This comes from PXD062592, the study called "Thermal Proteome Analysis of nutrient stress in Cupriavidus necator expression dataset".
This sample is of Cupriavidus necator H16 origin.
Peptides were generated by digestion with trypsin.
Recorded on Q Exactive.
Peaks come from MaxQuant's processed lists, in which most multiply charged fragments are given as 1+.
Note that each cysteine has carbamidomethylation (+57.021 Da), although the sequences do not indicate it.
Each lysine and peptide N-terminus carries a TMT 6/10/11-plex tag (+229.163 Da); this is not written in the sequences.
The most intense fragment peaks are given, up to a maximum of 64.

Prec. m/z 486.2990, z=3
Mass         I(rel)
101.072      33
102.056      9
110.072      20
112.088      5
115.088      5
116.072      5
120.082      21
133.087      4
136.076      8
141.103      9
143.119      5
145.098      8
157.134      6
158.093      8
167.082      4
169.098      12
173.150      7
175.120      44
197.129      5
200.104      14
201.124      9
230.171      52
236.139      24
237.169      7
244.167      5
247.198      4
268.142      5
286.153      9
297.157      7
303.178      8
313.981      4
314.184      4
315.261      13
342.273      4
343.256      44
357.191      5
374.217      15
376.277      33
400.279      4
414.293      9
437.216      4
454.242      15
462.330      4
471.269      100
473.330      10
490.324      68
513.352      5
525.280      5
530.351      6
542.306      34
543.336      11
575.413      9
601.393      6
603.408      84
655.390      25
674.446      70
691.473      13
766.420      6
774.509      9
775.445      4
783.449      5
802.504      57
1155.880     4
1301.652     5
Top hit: LFLAQLAPAQR, very high, 99%
Modifications: only the fixed ones
Chemical formula: C65[13C]4H114N17[15N]O16
Precursor mass error: -0.9 ppm
Intensity explained: 77%
Protein match: IclR family transcriptional regulator (H16_B1889, Q0K003)
Protein's organism: Cupriavidus necator
Residues the ladder does not order: none
Fragment ions: 175.120 is y1+; 303.178 is y2+; 374.217 is y3+; 471.269 is y4+; 236.139 is y4++; 542.306 is y5+; 655.390 is y6+; 783.449 is y7+; 343.256 is b1+; 490.324 is b2+; 603.408 is b3+; 674.446 is b4+; 802.504 is b5+; 158.093 is y1-NH3+; 286.153 is y2-NH3+; 357.191 is y3-NH3+; 454.242 is y4-NH3+; 525.280 is y5-NH3+; 766.420 is y7-NH3+; 315.261 is a1+; 462.330 is a2+; 575.413 is a3+; 774.509 is a5+; 141.103 is internal AP-CO; 169.098 is internal AP; 200.104 is internal AQ; 297.157 is internal PAQ; 101.072 is Q immonium; 112.088 is R-NH3 immonium; 120.082 is F immonium; 230.171 is intact tag